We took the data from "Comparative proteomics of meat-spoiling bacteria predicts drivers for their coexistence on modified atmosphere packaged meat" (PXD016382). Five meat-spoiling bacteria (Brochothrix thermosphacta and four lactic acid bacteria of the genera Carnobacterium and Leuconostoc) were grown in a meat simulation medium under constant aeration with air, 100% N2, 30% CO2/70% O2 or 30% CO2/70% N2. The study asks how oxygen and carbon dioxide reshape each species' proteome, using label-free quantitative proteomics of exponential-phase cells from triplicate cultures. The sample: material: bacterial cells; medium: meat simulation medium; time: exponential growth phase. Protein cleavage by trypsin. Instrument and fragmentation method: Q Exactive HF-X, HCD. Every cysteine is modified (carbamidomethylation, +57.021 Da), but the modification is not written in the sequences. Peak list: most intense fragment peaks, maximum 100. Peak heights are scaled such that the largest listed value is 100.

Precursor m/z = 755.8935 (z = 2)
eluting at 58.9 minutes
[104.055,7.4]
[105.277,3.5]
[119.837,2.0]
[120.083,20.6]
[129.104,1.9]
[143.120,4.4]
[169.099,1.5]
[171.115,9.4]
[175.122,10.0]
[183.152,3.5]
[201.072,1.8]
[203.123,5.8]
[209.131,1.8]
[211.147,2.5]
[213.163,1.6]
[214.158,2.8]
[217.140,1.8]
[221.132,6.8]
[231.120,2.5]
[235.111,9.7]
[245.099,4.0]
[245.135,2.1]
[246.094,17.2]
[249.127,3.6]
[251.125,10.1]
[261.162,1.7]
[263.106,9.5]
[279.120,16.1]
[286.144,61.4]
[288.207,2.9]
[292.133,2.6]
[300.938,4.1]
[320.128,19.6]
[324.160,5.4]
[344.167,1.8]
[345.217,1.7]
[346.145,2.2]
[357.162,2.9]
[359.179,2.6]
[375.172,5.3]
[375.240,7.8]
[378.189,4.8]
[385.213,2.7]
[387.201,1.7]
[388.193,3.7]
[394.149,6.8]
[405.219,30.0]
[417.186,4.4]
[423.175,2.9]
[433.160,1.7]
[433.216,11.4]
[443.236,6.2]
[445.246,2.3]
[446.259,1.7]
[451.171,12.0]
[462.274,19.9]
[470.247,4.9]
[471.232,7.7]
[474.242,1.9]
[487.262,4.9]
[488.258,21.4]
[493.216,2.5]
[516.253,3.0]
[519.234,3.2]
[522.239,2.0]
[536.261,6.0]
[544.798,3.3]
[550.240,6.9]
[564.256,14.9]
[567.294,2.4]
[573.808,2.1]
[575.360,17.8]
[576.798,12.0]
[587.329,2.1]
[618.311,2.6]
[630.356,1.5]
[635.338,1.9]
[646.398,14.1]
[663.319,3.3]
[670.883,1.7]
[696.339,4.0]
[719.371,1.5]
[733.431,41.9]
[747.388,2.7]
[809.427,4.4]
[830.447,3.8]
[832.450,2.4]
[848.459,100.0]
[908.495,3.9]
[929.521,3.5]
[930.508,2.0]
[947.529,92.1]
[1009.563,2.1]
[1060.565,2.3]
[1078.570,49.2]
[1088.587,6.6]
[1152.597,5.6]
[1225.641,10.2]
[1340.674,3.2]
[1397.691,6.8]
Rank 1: LGDFMVDSALSSLR (near certain, 99%)
Modified residues: none; Calculated mass: 1509.7497 Da; Matched intensity: 74%; Backbone bonds with an ion: 13 of 13; Organism: Carnobacterium divergens
Labelled peaks: 104.055 (imm(M)) | 120.083 (imm(F)) | 143.120 (a_2) | 171.115 (b_2) | 175.122 (y_1) | 203.123 (internal MV-28) | 231.120 (internal MV) | 235.111 (internal DF-28) | 251.125 (internal FM-28) | 263.106 (internal DF) | 279.120 (internal FM) | 286.144 (b_3) | 288.207 (y_2) | 320.128 (internal GDF) | 346.145 (internal MVD) | 375.240 (y_3) | 378.189 (internal FMV) | 394.149 (internal DFM) | 405.219 (a_4) | 433.216 (b_4) | 445.246 (y_4-17) | 451.171 (internal GDFM) | 462.274 (y_4) | 493.216 (internal DFMV) | 536.261 (a_5) | 564.256 (b_5) | 575.360 (y_5) | 646.398 (y_6) | 733.431 (y_7) | 830.447 (y_8-18) | 848.459 (y_8) | 929.521 (y_9-18) | 930.508 (y_9-17) | 947.529 (y_9) | 1060.565 (y_10-18) | 1078.570 (y_10) | 1225.641 (y_11) | 1340.674 (y_12) | 1397.691 (y_13)